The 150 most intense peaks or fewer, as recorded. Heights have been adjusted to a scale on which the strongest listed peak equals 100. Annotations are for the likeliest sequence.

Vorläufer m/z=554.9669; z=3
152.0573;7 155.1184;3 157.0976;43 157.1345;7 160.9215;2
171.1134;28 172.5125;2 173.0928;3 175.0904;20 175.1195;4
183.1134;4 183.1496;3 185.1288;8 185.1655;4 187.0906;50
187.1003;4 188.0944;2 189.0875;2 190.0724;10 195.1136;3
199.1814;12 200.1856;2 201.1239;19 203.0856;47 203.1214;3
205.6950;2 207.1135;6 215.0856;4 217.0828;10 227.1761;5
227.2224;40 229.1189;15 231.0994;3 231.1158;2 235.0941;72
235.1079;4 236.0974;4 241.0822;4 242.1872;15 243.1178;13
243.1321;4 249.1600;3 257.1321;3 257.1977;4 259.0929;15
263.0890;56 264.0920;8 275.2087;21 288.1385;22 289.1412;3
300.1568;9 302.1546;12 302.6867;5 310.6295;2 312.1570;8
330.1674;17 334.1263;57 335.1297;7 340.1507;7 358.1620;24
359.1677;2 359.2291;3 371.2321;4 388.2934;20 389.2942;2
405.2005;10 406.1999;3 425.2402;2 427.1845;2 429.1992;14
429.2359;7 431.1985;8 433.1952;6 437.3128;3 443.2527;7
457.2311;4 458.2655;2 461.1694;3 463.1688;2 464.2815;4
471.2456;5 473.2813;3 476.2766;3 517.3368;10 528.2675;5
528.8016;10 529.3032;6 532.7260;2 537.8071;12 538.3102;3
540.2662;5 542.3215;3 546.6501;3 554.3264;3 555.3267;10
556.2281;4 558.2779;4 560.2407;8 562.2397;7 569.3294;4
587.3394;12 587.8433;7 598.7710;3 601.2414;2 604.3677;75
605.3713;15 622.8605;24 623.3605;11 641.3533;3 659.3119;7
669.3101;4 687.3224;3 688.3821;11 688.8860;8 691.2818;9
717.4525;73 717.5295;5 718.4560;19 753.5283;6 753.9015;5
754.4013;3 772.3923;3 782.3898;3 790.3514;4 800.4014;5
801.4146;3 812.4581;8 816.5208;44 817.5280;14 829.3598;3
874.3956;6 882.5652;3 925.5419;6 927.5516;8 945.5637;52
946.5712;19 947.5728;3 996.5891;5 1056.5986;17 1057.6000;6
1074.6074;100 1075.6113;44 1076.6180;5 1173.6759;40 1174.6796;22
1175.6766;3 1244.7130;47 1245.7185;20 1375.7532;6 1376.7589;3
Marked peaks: 157.0976 -> b2, 171.1134 -> internal AV, 175.0904 -> internal MA-CO, 183.1134 -> internal IS-H2O, 189.0875 -> internal SE-CO, 201.1239 -> internal IS, 203.0856 -> internal MA, 203.1214 -> internal VM-CO, 217.0828 -> internal SE, 229.1189 -> internal VE, 231.0994 -> internal EE-CO, 231.1158 -> internal VM, 235.0941 -> internal MM-CO, 236.0974 -> internal MM-CO M+1, 241.0822 -> internal EE-H2O, 242.1872 -> internal LK, 257.1977 -> y2-H2O, 259.0929 -> internal EE, 263.0890 -> internal MM, 264.0920 -> internal MM M+1, 275.2087 -> y2, 288.1385 -> b3, 289.1412 -> b3 M+1, 300.1568 -> internal AVE, 302.1546 -> internal MAV, 302.6867 -> y5++, 312.1570 -> internal ISE-H2O, 330.1674 -> internal ISE, 334.1263 -> internal MMA, 335.1297 -> internal MMA M+1, 340.1507 -> internal VEE-H2O, 358.1620 -> internal VEE, 359.1677 -> internal VEE M+1, 359.2291 -> y6++, 371.2321 -> internal ELK, 388.2934 -> y3, 389.2942 -> y3 M+1, 429.1992 -> internal AVEE, 429.2359 -> internal EVIS, 431.1985 -> internal MAVE, 433.1952 -> internal VMMA, 443.2527 -> internal ISEL, 457.2311 -> internal VEEV, 458.2655 -> internal SELK, 464.2815 -> y8-H2O++, 471.2456 -> internal EEVI, 473.2813 -> y8++, 517.3368 -> y4, 528.8016 -> y9-H2O++, 529.3032 -> y9-H2O++ M+1, 537.8071 -> y9++, 538.3102 -> y9++ M+1, 587.3394 -> y10++, 587.8433 -> y10++ M+1, 604.3677 -> y5, 605.3713 -> y5 M+1, 622.8605 -> y11++, 623.3605 -> y11++ M+1, 688.3821 -> y12++, 688.8860 -> y12++ M+1, 717.4525 -> y6, 718.4560 -> y6 M+1, 753.9015 -> y13++, 754.4013 -> y13++ M+1, 816.5208 -> y7, 817.5280 -> y7 M+1, 829.3598 -> b8-H2O, 927.5516 -> y8-H2O, 945.5637 -> y8, 946.5712 -> y8 M+1, 947.5728 -> y8 M+2, 1056.5986 -> y9-H2O, 1057.6000 -> y9-H2O M+1, 1074.6074 -> y9, 1075.6113 -> y9 M+1, 1076.6180 -> y9 M+2, 1173.6759 -> y10, 1174.6796 -> y10 M+1, 1175.6766 -> y10 M+2, 1244.7130 -> y11, 1245.7185 -> y11 M+1, 1375.7532 -> y12, 1376.7589 -> y12 M+1
Match: GVMMAVEEVISELKK
Confidence in the match: confident, 99%
PTMs: none
Chemical formula: C72H127N17O23S2
Bonds covered: 12 of 14
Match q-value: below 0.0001
Protein: 60 kDa heat shock protein, mitochondrial (hspd1, Q803B0)
Protein's organism: Danio rerio

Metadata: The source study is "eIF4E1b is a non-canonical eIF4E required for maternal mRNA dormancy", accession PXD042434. The origin of the sample is Danio rerio. Enzyme used for proteolysis: trypsin. Fragment ions were generated by HCD.